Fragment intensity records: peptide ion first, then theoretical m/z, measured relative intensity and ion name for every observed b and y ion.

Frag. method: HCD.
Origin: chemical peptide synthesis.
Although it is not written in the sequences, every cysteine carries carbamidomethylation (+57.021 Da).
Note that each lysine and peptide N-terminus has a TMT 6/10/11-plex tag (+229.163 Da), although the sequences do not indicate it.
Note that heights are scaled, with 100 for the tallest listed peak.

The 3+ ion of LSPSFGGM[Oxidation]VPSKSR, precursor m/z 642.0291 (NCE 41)
175.119|39 [y1]
262.151|11 [y2]
310.208|20 [y3(2+)]
343.254|91 [b1]
353.724|3 [y4(2+)]
402.250|50 [y5(2+)]
430.286|100 [b2]
451.785|22 [y6(2+)]
527.339|2 [b3]
582.324|2 [y9(2+)]
614.371|65 [b4]
619.409|12 [y3]
655.858|2 [y10(2+)]
699.374|3 [y11(2+)]
706.441|8 [y4]
747.900|5 [y12(2+)]
761.440|20 [b5]
791.416|2 [y13(2+)]
803.494|97 [y5]
818.461|14 [b6]
831.968|2 [b12(2+)]
875.482|71 [b7]
902.562|13 [y6]
1022.518|5 [b8]
1163.640|2 [y9]

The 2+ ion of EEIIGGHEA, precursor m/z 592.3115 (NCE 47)
356.156|5 [y3]
359.213|28 [b1]
488.255|100 [b2]
601.339|55 [b3]
714.424|13 [b4]
771.445|24 [b5]
828.466|18 [b6]

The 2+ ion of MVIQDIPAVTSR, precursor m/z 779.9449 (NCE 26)
361.211|33 [b1]
460.279|33 [b2]
743.441|100 [y7]
816.449|100 [b5]
929.533|33 [b6]

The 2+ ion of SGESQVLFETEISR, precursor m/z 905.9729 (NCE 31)
175.119|50 [y1]
317.202|25 [b1]
375.235|50 [y3]
503.266|75 [b3]
590.298|25 [b4]
605.325|75 [y5]
718.357|75 [b5]
734.368|25 [y6]
817.425|100 [b6]
881.436|50 [y7]
930.509|100 [b7]
994.520|50 [y8]
1077.578|50 [b8]
1206.620|50 [b9]
1308.679|75 [y11]
1436.711|25 [b11]
1494.743|25 [y13]